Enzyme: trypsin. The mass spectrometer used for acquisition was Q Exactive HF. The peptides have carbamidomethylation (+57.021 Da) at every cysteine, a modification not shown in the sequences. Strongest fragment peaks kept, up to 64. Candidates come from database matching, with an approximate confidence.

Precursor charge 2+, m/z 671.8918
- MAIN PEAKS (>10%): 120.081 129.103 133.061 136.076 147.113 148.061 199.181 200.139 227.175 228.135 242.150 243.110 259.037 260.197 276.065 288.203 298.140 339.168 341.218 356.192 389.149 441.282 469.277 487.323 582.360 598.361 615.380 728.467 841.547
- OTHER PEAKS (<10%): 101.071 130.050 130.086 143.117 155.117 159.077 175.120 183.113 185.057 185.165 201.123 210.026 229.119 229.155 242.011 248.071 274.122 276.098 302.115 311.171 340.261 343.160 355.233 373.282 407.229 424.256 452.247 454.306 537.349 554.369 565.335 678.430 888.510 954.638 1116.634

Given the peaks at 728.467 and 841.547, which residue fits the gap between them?
Subtraction gives 113.080, which matches the residue mass of leucine or isoleucine (L/I) (113.084).

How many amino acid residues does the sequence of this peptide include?
It has 11 residues.

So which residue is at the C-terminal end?
K, that is, lysine.

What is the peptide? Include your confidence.
DCLILLQNLLK, secure

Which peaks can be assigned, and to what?
  101.07 Q immonium
  129.10 y_1-H2O
  130.09 y_1-NH3
  147.11 y_1
  248.07 a_2
  260.20 y_2
  276.07 b_2
  340.26 LIL internal
  341.22 NLL internal
  355.23 LLQ internal
  356.19 LQN internal
  373.28 y_3
  389.15 b_3
  469.28 LLQN internal
  487.32 y_4
  598.36 y_5-NH3
  615.38 y_5
  728.47 y_6
  841.55 y_7
  954.64 y_8

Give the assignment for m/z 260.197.
The signal at m/z 260.197 corresponds to y_2, namely the last 2 residues (LK), charge 1+.

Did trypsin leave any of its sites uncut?
Missed sites: 0.

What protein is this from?
General vesicular transport factor p115 (Uso1, Q9Z1Z0), residues 231 to 241.

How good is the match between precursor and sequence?
A theoretical m/z of 671.8918 puts the error at 0.0 ppm.